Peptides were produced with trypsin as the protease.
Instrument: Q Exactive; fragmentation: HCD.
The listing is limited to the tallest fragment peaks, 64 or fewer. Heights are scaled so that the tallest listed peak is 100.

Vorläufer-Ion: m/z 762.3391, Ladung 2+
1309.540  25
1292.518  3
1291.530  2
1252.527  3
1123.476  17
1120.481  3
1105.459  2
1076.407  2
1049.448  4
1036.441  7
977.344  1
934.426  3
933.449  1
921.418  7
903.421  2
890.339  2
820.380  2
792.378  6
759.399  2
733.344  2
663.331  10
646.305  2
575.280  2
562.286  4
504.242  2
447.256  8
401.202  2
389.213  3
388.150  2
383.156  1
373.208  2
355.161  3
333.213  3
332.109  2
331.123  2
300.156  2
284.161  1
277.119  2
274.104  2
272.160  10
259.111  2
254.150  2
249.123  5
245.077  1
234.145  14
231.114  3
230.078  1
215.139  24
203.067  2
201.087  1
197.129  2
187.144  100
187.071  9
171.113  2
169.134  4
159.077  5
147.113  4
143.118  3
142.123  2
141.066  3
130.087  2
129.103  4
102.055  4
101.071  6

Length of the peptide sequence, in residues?
It contains 14 residues.

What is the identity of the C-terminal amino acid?
It is lysine (K).

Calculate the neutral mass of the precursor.
1522.664 Da, where the mass equals 2 times (m/z − 1.00728).

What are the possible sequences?
TLGESDEETDNVSK
Reliability: 99%

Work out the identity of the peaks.
y1 147.113
y2 234.145
y3 333.213
y4 447.256
y5 562.286
y6 663.331
y7 792.378
y8 921.418
y9 1036.441
y10 1123.476
y11 1252.527
y12 1309.540
b2 215.139
b3 272.160
b4 401.202
y1-H2O 129.103
y1-NH3 130.087
y6-NH3 646.305
y10-H2O 1105.459
y12-H2O 1291.530
y12-NH3 1292.518
b2-H2O 197.129
b3-H2O 254.150
a2 187.144
a4 373.208
internal LG-CO 143.118
internal GE-CO 159.077
internal LG 171.113
internal GE 187.071
internal SD 203.067
internal DN 230.078
internal DE 245.077
internal GES 274.104
internal LGE 300.156
internal TDN 331.123
internal ESD 332.109
immonium E 102.055

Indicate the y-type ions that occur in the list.
y1, y2, y3, y4, y5, y6, y7, y8, y9, y10, y11 and y12.

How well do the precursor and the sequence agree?
Against the calculated m/z of 762.3390, the error is +0.1 ppm.